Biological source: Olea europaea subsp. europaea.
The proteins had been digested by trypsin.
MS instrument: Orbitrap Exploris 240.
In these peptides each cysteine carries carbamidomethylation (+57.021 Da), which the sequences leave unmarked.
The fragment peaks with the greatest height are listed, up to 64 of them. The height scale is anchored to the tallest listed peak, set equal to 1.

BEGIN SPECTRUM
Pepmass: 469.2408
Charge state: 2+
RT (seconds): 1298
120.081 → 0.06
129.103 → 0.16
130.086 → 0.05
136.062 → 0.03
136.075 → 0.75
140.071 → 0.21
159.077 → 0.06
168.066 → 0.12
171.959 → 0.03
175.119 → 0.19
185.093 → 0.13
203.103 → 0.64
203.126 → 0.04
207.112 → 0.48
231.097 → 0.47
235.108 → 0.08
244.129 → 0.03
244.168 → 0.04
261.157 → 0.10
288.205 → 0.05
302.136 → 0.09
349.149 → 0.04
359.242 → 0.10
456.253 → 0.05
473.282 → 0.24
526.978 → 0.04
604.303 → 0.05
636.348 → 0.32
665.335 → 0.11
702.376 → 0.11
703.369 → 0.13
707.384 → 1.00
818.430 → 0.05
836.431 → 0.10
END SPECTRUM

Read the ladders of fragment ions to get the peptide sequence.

The precursor's neutral mass is 936.467 Da, given m/z 469.2408 and charge 2+.

The y-ion series, read from the C-terminus, with a start of 19.018 (water plus a proton):
y1 175.119: +156.101 = R
y2 288.205: +113.086 = L/I
y3 359.242: +71.037 = A
y4 473.282: +114.040 = N
y5 636.348: +163.066 = Y
y6 707.384: +71.036 = A
y7 836.431: +129.047 = E
Whole peptide (MH+) minus the last y ion: 101.04 = T

Here is the b series, read from the N-terminus and starting from a proton (1.007):
b2 231.097: +230.090 = a gap consistent with E + T, or M + V
b3 302.136: +71.039 = A

Matched peptide: TEAYNALR. Calculated mass: 936.466 Da. Telling L from I takes more than these masses.

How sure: 0.99
Annotated peaks:
- y1 +R, 175.12
- y2 +L, 288.21
- y3 +A, 359.24
- y4 +N, 473.28
- y5 +Y, 636.35
- y6 +A, 707.38
- y7 +E, 836.43
- b2 +TE, 231.10
- b3 +A, 302.14
- y4-NH3, 456.25
- y7-H2O, 818.43
- a2, 203.10
- internal AY-CO, 207.11
- internal AY, 235.11
- internal AYN, 349.15
- Imm-Y, 136.08